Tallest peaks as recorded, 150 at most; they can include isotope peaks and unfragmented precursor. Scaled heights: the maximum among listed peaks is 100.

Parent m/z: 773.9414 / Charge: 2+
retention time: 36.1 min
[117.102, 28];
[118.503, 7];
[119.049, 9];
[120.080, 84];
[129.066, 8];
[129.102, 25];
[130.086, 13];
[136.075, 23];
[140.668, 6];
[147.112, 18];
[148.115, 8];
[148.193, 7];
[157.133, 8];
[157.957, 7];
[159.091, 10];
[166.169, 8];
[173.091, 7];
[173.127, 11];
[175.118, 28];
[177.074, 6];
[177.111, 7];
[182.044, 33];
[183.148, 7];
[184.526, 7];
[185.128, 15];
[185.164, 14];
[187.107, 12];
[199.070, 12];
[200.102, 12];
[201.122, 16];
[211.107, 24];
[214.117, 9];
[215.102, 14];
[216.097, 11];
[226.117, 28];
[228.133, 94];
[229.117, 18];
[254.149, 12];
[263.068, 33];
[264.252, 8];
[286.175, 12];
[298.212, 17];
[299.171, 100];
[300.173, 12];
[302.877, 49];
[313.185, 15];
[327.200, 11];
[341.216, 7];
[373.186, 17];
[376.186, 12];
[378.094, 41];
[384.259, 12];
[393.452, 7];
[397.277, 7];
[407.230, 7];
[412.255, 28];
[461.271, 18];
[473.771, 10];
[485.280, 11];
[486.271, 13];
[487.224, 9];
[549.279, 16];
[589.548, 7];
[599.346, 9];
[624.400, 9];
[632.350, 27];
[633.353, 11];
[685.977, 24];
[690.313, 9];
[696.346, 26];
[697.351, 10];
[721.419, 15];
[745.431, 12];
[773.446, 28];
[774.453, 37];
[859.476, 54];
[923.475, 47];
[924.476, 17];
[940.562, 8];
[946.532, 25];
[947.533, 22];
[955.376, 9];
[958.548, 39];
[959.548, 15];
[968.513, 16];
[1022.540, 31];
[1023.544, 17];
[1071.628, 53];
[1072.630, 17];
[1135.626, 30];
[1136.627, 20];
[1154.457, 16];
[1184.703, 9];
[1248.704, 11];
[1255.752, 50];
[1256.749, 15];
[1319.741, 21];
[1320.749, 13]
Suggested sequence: VQAILVNIFGGIM(+15.99)R, very high, 99%
Modified residues: oxidation on M13
Molecular formula: C70H119N19O18S
Bond coverage: 8 of 13
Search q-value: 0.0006
Species: Mus musculus
Measured neutral mass: 1545.868 Da
Order taken from the database: V1-Q2, N7-I8, G10-M13
Interpreted peaks: 120.080 [imm. F], 175.118 [y1], 211.107 [b2-NH3], 228.133 [b2], 298.212 [int(AIL)], 299.171 [b3], 300.173 [b3 iso1], 313.185 [int(QAI)], 327.200 [int(LVN)], 384.259 [a4], 397.277 [int(AILV)], 412.255 [b4], 485.280 [y5-CH4SO], 549.279 [y5], 624.400 [b6], 632.350 [y6-CH4SO], 633.353 [y6-CH4SO iso1], 696.346 [y6], 697.351 [y6 iso1], 721.419 [b7-NH3], 745.431 [y7-CH4SO], 859.476 [y8-CH4SO], 923.475 [y8], 924.476 [y8 iso1], 958.548 [y9-CH4SO], 959.548 [y9-CH4SO iso1], 1022.540 [y9], 1023.544 [y9 iso1], 1071.628 [y10-CH4SO], 1072.630 [y10-CH4SO iso1], 1135.626 [y10], 1136.627 [y10 iso1], 1184.703 [y11-CH4SO], 1248.704 [y11], 1255.752 [y12-CH4SO], 1256.749 [y12-CH4SO iso1], 1319.741 [y12], 1320.749 [y12 iso1]

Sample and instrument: Source organism: Mus musculus. The sample: genotype: wild type; treatment: anti-MCCA antibody pull-down. Digested with trypsin. These are HCD spectra acquired on Q Exactive.